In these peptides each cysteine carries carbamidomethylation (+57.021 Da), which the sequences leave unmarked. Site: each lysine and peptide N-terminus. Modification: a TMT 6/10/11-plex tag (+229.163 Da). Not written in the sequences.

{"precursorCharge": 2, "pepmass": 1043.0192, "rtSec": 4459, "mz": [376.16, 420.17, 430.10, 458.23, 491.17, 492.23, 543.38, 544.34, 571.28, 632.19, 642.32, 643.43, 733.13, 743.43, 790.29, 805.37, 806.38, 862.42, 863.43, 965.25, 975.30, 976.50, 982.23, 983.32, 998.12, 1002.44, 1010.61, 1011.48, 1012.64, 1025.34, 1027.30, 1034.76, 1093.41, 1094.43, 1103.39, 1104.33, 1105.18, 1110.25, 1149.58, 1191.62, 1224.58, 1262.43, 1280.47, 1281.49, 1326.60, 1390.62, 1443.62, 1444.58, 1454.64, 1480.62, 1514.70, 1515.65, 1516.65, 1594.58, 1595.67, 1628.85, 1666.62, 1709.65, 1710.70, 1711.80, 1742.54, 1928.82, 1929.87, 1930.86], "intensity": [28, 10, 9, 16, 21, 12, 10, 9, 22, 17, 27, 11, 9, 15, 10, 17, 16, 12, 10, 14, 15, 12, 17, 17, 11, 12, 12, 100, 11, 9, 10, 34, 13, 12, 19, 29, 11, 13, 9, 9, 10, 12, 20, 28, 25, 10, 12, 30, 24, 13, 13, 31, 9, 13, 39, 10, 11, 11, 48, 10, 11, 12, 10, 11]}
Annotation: 1034.76 -> parent-17^2 | 376.16 -> y1 | 642.32 -> b4 | 571.28 -> b3 | 491.17 -> y2 | 1280.47 -> y9 | 1103.39 -> b8 | 805.37 -> b5 | 982.23 -> y6 | 458.23 -> b2 | 975.30 -> b7 | 965.25 -> y6-17 | 1110.25 -> y7 | 1093.41 -> y7-17 | 1594.58 -> b12 | 1514.70 -> y11 | 1262.43 -> y9-18 | 1443.62 -> y10 | 862.42 -> b6 | 643.43 -> b4 iso1 | 1709.65 -> b13 | 543.38 -> a3 | 430.10 -> a2
Candidate: NNIAYGLQSCEDDK
ID confidence: confident
Other possibilities: none found
Elemental formula: C82[13C]8H143N21[15N]2O31S
Matched intensity: 35%
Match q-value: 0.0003
From protein: Antigen peptide transporter 2 (TAP2, Q03519)
Organism: Homo sapiens
Measured neutral mass: 2084.024 Da
Order taken from the database: N1-N2, S9-D12

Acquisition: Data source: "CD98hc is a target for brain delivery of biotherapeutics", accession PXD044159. The sample material stems from Homo sapiens. Cleaved with trypsin. MS instrument: Orbitrap Fusion | fragmentation: CID. MS2 resolution: low (0.5 m/z tolerance).